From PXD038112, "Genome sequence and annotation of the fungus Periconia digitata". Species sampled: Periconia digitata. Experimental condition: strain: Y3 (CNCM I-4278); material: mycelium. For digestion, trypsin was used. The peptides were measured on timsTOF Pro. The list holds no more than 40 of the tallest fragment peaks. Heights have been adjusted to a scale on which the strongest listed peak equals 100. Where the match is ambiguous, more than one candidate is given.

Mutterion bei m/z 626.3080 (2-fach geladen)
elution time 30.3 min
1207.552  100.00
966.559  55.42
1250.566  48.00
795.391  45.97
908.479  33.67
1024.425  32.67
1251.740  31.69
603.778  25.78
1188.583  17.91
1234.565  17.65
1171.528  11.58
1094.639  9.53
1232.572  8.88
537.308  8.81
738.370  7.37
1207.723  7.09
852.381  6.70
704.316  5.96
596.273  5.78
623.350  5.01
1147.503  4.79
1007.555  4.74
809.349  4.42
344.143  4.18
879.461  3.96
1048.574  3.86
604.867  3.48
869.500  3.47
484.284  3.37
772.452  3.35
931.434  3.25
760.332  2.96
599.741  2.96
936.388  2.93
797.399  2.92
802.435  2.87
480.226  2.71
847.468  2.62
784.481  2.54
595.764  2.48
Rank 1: EDVIGDALTYR
Certainty: almost certain
Competing matches: none
Theoretical neutral mass: 1250.6143 Da
Precursor mass error: -10.2 ppm
Organism: Periconia digitata
Observed mass: 1250.601 Da
Residues the ladder does not order: E1-D2, A7-R11
Fragment annotation:
795.391 y7
908.479 y8
738.370 y6
623.350 y5
1007.555 y9
344.143 b3